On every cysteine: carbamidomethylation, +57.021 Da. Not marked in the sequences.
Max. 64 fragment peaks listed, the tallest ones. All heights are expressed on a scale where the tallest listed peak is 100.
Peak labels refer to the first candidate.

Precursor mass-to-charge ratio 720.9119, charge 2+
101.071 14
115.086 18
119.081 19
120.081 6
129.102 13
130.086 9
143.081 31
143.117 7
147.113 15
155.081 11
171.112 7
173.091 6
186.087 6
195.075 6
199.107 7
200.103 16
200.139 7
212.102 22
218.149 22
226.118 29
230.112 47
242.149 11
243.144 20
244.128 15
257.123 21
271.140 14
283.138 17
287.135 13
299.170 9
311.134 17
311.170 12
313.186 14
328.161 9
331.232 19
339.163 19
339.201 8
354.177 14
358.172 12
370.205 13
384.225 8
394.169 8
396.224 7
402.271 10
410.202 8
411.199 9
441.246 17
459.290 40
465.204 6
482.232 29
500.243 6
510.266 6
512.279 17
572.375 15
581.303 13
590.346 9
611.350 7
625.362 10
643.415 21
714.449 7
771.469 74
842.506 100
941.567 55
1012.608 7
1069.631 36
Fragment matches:
y1 +K	147.113
y2 +A	218.149
y3 +L	331.232
y4 +A	402.271
y5 +G	459.290
y6 +L	572.375
y7 +A	643.415
y8 +A	714.449
y9 +G	771.469
y10 +A	842.506
y11 +V	941.567
y12 +A	1012.608
y13 +G	1069.631
b2 +AA	143.081
b3 +T	244.128
b6 +QGA	500.243
y1-H2O	129.102
y1-NH3	130.086
y2-H2O	200.139
b3-H2O	226.118
b4-H2O	354.177
b5-H2O	411.199
b6-H2O	482.232
b7-H2O	581.303
a2	115.086
internal AV-CO	143.117
internal AT-H2O	155.081
internal AV	171.112
internal AT	173.091
internal QG	186.087
internal AGA	200.103
internal TQ-H2O	212.102
internal TQ	230.112
internal AVA	242.149
internal QGA	257.123
internal AGAA	271.140
internal TQG	287.135
internal GAVA	299.170
internal GAAL	313.186
internal ATQG	358.172
immonium Q	101.071
Sequence: AATQGAVAGAALGALAK
Assignment confidence: almost certain
Mods: none
Elemental formula: C62H109N19O20
Intensity explained: 77%
Neutral mass: 1439.809 Da
Residues whose order the peaks leave open: none

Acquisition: Digestion protease: trypsin. Spectrometer: Q Exactive. The peak lists were processed by MaxQuant, which moves fragments of known charge to their 1+ m/z.